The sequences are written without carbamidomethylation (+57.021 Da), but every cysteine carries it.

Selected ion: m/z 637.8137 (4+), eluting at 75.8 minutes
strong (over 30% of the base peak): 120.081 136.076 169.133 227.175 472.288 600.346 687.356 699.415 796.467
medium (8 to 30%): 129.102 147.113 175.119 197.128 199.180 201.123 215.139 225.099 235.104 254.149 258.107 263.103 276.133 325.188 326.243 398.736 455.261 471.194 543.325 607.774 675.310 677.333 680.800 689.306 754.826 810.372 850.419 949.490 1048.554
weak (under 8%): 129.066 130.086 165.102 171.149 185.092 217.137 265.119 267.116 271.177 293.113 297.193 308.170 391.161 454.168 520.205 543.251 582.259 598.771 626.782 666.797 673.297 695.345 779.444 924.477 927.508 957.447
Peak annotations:
175.119 y(1)+ +R
472.288 y(4)+ +PSI
543.325 y(5)+ +A
600.346 y(6)+ +G
699.415 y(7)+ +V
796.467 y(8)+ +P
398.736 y(8)++
927.508 y(9)+ +M
225.099 b(2)+ +HS
454.168 b(4)+ +DN
582.259 b(5)+ +K
695.345 b(6)+ +I
810.372 b(7)+ +D
957.447 b(8)+ +F
543.251 b(9)++ +Q
607.774 b(10)++ +E
689.306 b(11)++ +Y
754.826 b(12)++ +M
271.177 y(2)-NH3+
455.261 y(4)-NH3+
779.444 y(8)-NH3+
677.333 b(6)-H2O+
598.771 b(10)-H2O++
680.800 b(11)-NH3++
129.066 int GA
169.133 int PV-CO
185.092 int PS
197.128 int PV
201.123 int SI
254.149 int PVG
258.107 int QE
263.103 int DF
265.119 int EY-CO
276.133 int FQ
293.113 int EY
325.188 int PVGA
391.161 int DFQ
520.205 int DFQE
120.081 immonium F
136.076 immonium Y
Putative peptide: HSDNKIDFQEYMIMPVGAPSIR, probability 99%
Calculated mass: 2547.2250 Da | Precursor error: +0.3 ppm | Protein match: Enolase (eno, Q73P50) | Position in protein: 155-176 | Order not shown by the fragments: H1-S2, D3-N4, P19-I21
Further peaks fit a co-eluting peptide: LLVVYPWTQR, charge 2, m/z 637.87; its peaks: b(2)+ 227.175, b(3)+ 326.243, y(5)+ 687.356, y(6)+ 850.419, y(7)+ 949.490, y(8)+ 1048.554

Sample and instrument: Source species: Treponema denticola ATCC 35405. Recorded for this sample: strain: ATCC 35405. Digestion enzyme: trypsin. The measurements were made on Q Exactive.